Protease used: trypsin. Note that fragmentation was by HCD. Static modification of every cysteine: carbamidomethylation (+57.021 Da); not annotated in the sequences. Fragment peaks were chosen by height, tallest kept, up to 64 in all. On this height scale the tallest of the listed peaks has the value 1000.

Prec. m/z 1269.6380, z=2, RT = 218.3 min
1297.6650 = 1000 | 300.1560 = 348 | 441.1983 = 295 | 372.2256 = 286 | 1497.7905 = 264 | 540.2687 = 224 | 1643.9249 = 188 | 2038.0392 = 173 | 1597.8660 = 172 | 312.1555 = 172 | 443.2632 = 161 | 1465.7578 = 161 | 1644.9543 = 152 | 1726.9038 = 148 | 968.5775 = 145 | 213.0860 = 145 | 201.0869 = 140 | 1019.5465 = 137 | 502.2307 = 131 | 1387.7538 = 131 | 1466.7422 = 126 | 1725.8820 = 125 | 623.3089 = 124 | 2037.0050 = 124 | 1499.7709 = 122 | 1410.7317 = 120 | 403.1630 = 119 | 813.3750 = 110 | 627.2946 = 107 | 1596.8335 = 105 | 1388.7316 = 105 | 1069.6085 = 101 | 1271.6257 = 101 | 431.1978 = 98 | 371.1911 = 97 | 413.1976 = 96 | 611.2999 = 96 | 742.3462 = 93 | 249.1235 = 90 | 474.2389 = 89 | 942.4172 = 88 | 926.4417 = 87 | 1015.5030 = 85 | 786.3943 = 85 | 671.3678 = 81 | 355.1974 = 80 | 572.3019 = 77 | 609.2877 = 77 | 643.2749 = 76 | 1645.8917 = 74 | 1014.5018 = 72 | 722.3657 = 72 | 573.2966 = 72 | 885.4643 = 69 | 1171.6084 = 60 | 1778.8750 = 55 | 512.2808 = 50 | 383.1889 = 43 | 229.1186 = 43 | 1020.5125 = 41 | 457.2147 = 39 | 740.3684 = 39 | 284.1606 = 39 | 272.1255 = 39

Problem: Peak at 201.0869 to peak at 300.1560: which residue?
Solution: That is a gap of 99.0691, so it matches valine (V) (residue mass 99.0684).

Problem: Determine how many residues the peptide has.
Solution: Residue count: 25.

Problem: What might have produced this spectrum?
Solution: AEVMAPDVEVSLPSVEVDVEAPGAK 0.99

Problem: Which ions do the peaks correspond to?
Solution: b2 201.0869 | internal PD 213.0860 | internal EV 229.1186 | internal PSV 284.1606 | b3 300.1560 | internal PDV 312.1555 | y4-NH3 355.1974 | y4 372.2256 | internal APDV 383.1889 | b4 431.1978 | internal PDVE 441.1983 | y5 443.2632 | a5 474.2389 | b5 502.2307 | y6 572.3019 | internal PDVEVS 627.2946 | y7 671.3678 | y8 786.3943 | b8 813.3750 | y9 885.4643 | b9 942.4172 | y10 1014.5018 | y10 isotope 1015.5030 | y13 1297.6650 | y14 1410.7317 | y15 1497.7905 | y16 1596.8335 | y17 1725.8820 | y20 2037.0050

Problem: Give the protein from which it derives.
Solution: Protein AHNAK2 (AHNAK2, Q8IVF2), residues 1775 to 1799.